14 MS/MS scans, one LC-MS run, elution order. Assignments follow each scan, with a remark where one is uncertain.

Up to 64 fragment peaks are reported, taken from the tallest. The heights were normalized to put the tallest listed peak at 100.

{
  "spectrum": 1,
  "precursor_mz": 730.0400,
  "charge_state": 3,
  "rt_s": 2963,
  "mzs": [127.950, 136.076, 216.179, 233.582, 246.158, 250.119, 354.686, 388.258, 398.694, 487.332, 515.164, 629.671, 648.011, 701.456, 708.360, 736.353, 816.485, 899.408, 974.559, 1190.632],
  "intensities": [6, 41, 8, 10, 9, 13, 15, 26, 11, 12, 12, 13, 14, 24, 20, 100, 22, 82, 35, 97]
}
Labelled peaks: Y immonium 136.076, a2 250.119, y4 388.258, y5 487.332, y7 701.456, a6 708.360, b6 736.353, y8 816.485, b7 899.408, y10 974.559, y12 1190.632
Sequences that fit:
#1 NYHALHYVSEGTDLTVGLAK (prob. 0.90)
Precursor neutral mass: 2187.098 Da

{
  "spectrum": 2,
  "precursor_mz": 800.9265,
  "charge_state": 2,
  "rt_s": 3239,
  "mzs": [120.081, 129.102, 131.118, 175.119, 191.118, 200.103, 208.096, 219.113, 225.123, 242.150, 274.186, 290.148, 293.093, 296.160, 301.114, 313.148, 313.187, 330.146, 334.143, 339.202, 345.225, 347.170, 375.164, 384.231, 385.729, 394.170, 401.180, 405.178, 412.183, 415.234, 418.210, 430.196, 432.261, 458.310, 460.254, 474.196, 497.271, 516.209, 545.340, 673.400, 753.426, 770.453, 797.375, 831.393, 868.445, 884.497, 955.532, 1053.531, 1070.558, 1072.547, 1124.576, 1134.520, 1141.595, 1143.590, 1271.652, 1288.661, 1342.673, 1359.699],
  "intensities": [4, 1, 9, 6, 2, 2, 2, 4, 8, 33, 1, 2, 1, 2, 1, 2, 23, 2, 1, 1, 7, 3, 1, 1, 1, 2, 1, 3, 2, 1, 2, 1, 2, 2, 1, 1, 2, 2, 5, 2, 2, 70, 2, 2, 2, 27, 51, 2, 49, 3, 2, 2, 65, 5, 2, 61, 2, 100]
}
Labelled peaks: F immonium 120.081, y1 175.119, AF-CO internal 191.118, QA internal 200.103, AF internal 219.113, b2-NH3 225.123, b2 242.150, y2 274.186, AFA internal 290.148, b3-NH3 296.160, DAN internal 301.114, PQS internal 313.148, b3 313.187, y3 345.225, QAF internal 347.170, y7++ 385.729, AFAD internal 405.178, QAFA internal 418.210, a4 432.261, y4 458.310, b4 460.254, PQSIA internal 497.271, y5 545.340, y6 673.400, y7-NH3 753.426, y7 770.453, b8 831.393, y8 884.497, y9 955.532, y10-NH3 1053.531, y10 1070.558, y11-NH3 1124.576, y11 1141.595, y12 1288.661, y13-NH3 1342.673, y13 1359.699
Sequences that fit:
#1 LQAFADANPQSIAVR (prob. 0.99)
Precursor neutral mass: 1599.838 Da

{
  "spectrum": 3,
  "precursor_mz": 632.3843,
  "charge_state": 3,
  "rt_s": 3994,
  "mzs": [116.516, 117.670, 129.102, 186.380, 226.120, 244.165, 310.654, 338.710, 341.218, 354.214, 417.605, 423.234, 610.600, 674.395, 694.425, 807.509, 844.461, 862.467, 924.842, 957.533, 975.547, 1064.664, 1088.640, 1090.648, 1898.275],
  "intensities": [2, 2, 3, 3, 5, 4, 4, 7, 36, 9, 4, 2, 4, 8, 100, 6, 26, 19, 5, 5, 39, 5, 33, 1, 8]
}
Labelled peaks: y1-H2O 129.102, PGA internal 226.120, y2 244.165, y3 341.218, PGAK internal 354.214, y7 694.425, y8 807.509, b8-H2O 844.461, b8 862.467, b9-H2O 957.533, b9 975.547, b10 1088.640
Sequences that fit:
#1 KADVFISTILIPGAKPPK (prob. 0.90)
Precursor neutral mass: 1894.131 Da

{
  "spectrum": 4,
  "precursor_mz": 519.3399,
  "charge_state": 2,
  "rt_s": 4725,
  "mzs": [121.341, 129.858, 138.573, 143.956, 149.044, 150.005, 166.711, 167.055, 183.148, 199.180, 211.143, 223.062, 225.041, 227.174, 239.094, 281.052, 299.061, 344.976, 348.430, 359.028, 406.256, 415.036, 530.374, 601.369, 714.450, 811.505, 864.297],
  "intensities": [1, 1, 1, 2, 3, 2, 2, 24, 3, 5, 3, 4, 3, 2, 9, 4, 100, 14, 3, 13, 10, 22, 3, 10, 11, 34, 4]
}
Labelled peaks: a2 199.180, b2 227.174, y7++ 406.256, y5 601.369, y6 714.450, y7 811.505
Sequences that fit:
#1 IIPLEVVVR (prob. 0.90)
Precursor neutral mass: 1036.665 Da

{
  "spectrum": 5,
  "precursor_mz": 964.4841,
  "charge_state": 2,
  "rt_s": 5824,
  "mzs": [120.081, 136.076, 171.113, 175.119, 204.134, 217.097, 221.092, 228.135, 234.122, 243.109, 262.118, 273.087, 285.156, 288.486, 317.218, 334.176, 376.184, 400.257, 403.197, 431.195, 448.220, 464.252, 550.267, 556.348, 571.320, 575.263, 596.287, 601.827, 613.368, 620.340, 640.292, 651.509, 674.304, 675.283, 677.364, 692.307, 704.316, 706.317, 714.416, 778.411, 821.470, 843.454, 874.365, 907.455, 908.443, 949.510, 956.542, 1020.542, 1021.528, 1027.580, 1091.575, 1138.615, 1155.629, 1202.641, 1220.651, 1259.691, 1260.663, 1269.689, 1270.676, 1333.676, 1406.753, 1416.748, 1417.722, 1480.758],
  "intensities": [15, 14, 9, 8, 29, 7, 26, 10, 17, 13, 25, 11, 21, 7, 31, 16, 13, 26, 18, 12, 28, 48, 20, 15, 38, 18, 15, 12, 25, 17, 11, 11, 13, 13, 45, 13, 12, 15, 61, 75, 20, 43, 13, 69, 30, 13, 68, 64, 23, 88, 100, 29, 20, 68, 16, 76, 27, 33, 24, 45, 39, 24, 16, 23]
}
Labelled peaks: F immonium 120.081, Y immonium 136.076, GI internal 171.113, y2 204.134, b2 221.092, IN internal 228.135, NF-CO internal 234.122, NQ internal 243.109, NF internal 262.118, GIN internal 285.156, y3 317.218, b3 334.176, y4-CH4SO 400.257, b4-NH3 431.195, b4 448.220, y4 464.252, y6-CH4SO 556.348, y7-CH4SO 613.368, y6 620.340, y7 677.364, b6-NH3 692.307, y8-CH4SO 714.416, y8 778.411, y9-CH4SO 843.454, y9 907.455, y10-CH4SO 956.542, y10 1020.542, y11-CH4SO 1027.580, y11 1091.575, y12-CH4SO 1155.629, y13 1333.676, y14-CH4SO 1416.748, y14 1480.758
Sequences that fit:
#1 YGINFNQALETGGVM(ox)LGK (prob. 0.99)
Precursor neutral mass: 1926.954 Da

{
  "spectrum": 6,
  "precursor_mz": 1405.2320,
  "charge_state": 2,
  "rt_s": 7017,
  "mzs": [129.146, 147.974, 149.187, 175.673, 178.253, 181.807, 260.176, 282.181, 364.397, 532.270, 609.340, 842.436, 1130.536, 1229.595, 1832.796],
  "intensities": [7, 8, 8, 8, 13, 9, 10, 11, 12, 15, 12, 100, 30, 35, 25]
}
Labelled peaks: b3-H2O 282.181, y5 532.270, y8 842.436, y11 1130.536, y12 1229.595
Sequences that fit:
#1 LSVLNVNVGNDTLQIVC(cam)GAPNVEAGQK (prob. 0.60)
#2 none of these (prob. 0.40)
Precursor neutral mass: 2808.449 Da

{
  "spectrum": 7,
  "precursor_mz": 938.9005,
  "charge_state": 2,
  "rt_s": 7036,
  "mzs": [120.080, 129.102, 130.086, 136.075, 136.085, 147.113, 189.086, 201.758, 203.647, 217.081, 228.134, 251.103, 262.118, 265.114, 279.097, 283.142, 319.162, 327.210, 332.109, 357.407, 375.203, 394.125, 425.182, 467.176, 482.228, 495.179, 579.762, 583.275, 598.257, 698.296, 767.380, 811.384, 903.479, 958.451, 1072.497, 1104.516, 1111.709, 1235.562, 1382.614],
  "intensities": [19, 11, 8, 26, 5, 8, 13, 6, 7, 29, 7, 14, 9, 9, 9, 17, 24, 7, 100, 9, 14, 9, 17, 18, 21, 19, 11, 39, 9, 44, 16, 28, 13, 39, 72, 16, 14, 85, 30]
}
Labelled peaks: F immonium 120.080, y1-H2O 129.102, y1-NH3 130.086, Y immonium 136.075, y1 147.113, a2 189.086, b2 217.081, DY-CO internal 251.103, NF internal 262.118, DY internal 279.097, y3 319.162, b3 332.109, NFI internal 375.203, DDY internal 394.125, FYN internal 425.182, a4 467.176, y4 482.228, b4 495.179, y5 583.275, y6 698.296, y7 811.384, y8 958.451, y9 1072.497, y10 1235.562, y11 1382.614
Sequences that fit:
#1 TDDYFYNFIDTYGDK (prob. 0.99)
Precursor neutral mass: 1875.786 Da

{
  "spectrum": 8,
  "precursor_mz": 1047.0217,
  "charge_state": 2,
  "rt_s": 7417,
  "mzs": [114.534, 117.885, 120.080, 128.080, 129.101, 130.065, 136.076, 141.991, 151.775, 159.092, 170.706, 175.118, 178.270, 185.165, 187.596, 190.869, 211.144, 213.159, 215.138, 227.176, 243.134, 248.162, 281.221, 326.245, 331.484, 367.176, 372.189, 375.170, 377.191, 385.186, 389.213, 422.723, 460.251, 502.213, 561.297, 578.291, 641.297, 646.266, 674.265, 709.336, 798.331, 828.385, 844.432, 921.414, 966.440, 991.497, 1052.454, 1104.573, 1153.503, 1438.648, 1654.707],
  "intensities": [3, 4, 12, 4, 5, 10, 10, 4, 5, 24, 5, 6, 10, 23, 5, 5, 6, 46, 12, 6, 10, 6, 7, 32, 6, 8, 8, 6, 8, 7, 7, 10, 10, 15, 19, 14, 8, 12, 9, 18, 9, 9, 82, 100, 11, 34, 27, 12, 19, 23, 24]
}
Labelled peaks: y1-H2O 129.101, W immonium 159.092, a2 185.165, b2 213.159, LT internal 215.138, LL internal 227.176, y2 248.162, b3 326.245, y5 578.291, PDMSGW internal 674.265, y6 709.336, y8 921.414, y9 1052.454, y10 1153.503, y13 1438.648, y15 1654.707
Sequences that fit:
#1 VLLLTDGDLTMPDMSGWTK (prob. 0.99)
Precursor neutral mass: 2092.029 Da

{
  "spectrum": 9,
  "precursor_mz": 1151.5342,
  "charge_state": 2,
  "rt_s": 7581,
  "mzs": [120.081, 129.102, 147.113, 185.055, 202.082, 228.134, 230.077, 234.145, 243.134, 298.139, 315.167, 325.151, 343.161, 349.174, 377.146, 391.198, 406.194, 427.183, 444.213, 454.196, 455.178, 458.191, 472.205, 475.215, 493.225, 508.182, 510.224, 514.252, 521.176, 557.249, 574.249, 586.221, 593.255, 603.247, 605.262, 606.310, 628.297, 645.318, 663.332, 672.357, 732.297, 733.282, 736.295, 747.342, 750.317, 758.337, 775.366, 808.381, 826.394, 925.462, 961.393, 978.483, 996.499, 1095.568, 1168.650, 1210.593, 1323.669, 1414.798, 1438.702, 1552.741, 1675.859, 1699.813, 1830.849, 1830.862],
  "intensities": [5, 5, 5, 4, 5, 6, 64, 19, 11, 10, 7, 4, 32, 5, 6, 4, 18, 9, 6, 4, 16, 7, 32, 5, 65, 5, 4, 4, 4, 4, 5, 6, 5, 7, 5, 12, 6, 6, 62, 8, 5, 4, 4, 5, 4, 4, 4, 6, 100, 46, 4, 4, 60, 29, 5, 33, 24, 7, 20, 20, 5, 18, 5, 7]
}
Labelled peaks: F immonium 120.081, y1-H2O 129.102, y1 147.113, a2 202.082, NL internal 228.134, b2 230.077, y2 234.145, LE internal 243.134, a3 315.167, b3-H2O 325.151, b3 343.161, y3 349.174, FND internal 377.146, AVYG internal 391.198, y4 406.194, b4-H2O 454.196, b4-NH3 455.178, NDLD internal 458.191, b4 472.205, y5-H2O 475.215, y5 493.225, MFND internal 508.182, b5-NH3 586.221, b5 603.247, y6 606.310, y7-H2O 645.318, y7 663.332, b6-H2O 732.297, b6-NH3 733.282, b6 750.317, y8-H2O 808.381, y8 826.394, y9 925.462, y10-H2O 978.483, y10 996.499, y11 1095.568, y12 1210.593, y13 1323.669, y14 1438.702, y15 1552.741, y16 1699.813, y17 1830.862
Sequences that fit:
#1 DNLEMFNDLDVAVYGISGDSK (prob. 0.99)
Precursor neutral mass: 2301.054 Da

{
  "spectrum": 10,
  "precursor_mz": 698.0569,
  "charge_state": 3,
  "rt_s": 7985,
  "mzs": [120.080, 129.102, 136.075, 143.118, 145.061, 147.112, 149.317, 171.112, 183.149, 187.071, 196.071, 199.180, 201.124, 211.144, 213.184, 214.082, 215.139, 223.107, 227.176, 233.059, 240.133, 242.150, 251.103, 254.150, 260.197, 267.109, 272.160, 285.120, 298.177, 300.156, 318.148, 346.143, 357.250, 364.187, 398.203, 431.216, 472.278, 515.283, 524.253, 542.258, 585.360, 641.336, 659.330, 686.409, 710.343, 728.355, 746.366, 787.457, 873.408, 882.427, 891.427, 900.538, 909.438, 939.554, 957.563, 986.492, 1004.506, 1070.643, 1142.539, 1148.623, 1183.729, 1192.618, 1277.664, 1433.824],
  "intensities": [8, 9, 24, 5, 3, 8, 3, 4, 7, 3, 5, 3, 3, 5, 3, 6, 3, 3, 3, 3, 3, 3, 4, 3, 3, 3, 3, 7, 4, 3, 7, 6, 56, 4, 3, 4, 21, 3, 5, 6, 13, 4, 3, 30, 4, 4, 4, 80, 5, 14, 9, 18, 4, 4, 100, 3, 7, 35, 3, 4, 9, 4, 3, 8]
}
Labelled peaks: y1-H2O 129.102, Y immonium 136.075, LG-CO internal 143.118, b2 145.061, y1 147.112, LG internal 171.112, PI-CO internal 183.149, LL-CO internal 199.180, SL internal 201.124, PI internal 211.144, b3-H2O 214.082, IT internal 215.139, SY-CO internal 223.107, LL internal 227.176, SY internal 251.103, GIT-H2O internal 254.150, y2 260.197, GIT internal 272.160, b4-H2O 285.120, y3 357.250, SYL internal 364.187, TTID internal 431.216, y4 472.278, b7-H2O 542.258, y5 585.360, b8 659.330, y6 686.409, b9-H2O 728.355, b9 746.366, y7 787.457, b10-H2O 891.427, y8 900.538, b10 909.438, y9-H2O 939.554, y9 957.563, b11-H2O 1004.506, y10 1070.643, y11 1183.729, b13 1192.618, y13 1433.824
Sequences that fit:
#1 GSSAGSLVSYLLGITTIDPIK (prob. 0.99)
Precursor neutral mass: 2091.149 Da

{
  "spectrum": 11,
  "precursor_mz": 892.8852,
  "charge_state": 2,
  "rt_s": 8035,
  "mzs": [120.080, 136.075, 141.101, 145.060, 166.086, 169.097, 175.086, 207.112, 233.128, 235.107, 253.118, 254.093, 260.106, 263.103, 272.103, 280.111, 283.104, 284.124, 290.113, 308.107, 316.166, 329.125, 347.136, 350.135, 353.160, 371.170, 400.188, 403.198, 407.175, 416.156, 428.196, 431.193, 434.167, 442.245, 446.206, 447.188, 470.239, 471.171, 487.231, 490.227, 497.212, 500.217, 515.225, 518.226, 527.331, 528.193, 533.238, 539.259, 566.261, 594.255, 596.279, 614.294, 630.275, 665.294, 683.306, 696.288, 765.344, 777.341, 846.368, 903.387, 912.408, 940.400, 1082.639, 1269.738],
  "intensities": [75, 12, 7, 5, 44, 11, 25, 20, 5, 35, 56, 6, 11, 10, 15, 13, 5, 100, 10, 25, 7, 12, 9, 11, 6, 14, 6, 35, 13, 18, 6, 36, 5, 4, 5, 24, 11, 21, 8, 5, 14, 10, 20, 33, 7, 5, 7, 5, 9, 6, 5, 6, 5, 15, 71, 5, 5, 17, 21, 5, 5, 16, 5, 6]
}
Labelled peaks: y3-NH3 316.166, b5-H2O 500.217, b5 518.226, y5 594.255
Sequences that fit:
#1 IEAGM(ox)PTVC(cam)SETC(cam)TGR (prob. 0.60)
#2 none of these (prob. 0.40)
Precursor neutral mass: 1783.756 Da

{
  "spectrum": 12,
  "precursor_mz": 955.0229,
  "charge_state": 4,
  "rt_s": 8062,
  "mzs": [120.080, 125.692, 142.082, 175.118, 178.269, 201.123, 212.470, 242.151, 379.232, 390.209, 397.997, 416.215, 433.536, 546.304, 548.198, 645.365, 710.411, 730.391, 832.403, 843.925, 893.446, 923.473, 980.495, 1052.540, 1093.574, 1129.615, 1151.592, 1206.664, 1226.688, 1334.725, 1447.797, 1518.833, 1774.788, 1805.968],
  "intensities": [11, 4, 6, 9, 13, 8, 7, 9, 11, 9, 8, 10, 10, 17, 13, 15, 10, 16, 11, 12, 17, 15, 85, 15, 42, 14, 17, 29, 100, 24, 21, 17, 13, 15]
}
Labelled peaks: y1 175.118, IS internal 201.123, LQ internal 242.151, b5-H2O 548.198, y6 730.391, b15-H2O++ 843.925, y7 893.446, y8 980.495, y9 1093.574, y10 1206.664, y11 1334.725, y12 1447.797, y13 1518.833
Sequences that fit:
#1 EGDTYVIPHVHELLTPLVSVVALQLISYYAALHR (prob. 0.90)
Precursor neutral mass: 3816.062 Da

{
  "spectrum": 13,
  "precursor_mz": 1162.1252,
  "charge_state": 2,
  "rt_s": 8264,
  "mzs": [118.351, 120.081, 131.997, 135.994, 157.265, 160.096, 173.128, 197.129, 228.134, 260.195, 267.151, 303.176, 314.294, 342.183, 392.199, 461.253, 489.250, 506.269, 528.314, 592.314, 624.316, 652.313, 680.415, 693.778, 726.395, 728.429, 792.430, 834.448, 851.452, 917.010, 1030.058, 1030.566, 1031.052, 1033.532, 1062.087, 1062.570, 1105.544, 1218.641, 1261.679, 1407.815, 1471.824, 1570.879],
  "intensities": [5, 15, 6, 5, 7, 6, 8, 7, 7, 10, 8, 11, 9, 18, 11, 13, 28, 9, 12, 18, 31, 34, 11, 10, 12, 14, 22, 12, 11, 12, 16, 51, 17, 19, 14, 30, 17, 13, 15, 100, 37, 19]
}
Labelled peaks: F immonium 120.081, a2 173.128, y2 260.195, PPF internal 342.183, PFF internal 392.199, PPFF internal 489.250, y5-CH4SO 528.314, y5 592.314, PPFFY internal 652.313, y7-CH4SO 728.429, y7 792.430, b9 1062.570, y11 1261.679, y13 1471.824, y14-CH4SO 1570.879
Sequences that fit:
#1 SLPPFFYPLNELISIGQM(ox)IK (prob. 0.90)
Precursor neutral mass: 2322.236 Da

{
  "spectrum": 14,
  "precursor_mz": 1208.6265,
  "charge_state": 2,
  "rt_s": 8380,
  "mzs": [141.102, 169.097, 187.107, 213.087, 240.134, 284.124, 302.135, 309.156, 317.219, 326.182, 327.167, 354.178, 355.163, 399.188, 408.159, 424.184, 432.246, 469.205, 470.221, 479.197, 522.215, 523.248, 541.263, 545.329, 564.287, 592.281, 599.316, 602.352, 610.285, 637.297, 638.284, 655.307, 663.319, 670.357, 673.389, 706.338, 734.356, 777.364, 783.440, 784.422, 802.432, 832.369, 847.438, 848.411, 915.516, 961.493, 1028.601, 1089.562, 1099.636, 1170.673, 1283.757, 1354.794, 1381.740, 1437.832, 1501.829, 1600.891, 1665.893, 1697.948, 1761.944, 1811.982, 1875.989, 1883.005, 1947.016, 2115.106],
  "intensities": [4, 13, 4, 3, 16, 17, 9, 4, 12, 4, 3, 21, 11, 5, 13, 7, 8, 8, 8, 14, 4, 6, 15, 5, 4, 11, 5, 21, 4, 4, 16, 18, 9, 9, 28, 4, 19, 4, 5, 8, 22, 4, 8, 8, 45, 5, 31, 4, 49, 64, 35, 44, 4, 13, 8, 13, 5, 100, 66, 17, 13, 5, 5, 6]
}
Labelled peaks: b2-H2O 169.097, b2 187.107, DP internal 213.087, PAA internal 240.134, b3-H2O 284.124, b3 302.135, y3 317.219, PAAN internal 354.178, DPAA internal 355.163, b4 399.188, PYM(ox) internal 408.159, y4 432.246, b5 470.221, PYM(ox)A internal 479.197, b6-H2O 523.248, b6 541.263, y5 545.329, PYM(ox)AL internal 592.281, y6 602.352, b7-H2O 637.297, b7-NH3 638.284, b7 655.307, PYM(ox)ALA internal 663.319, y7 673.389, y8-H2O 784.422, y8 802.432, y9 915.516, y10 1028.601, y11 1099.636, y12 1170.673, y13 1283.757, y14 1354.794, y15-CH4SO 1437.832, y15 1501.829, y16-CH4SO 1600.891, y17-CH4SO 1697.948, y17 1761.944, y18-CH4SO 1811.982, y18 1875.989, y19 1947.016, y21 2115.106
Sequences that fit:
#1 SVDPAANPYM(ox)ALAAILEAGLDGIK (prob. 0.99)
Precursor neutral mass: 2415.238 Da

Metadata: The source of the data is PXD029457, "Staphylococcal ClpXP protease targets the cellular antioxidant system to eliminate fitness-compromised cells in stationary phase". The origin of the sample is Staphylococcus aureus. Protease for the digest: trypsin. The instrument was Orbitrap Fusion Lumos.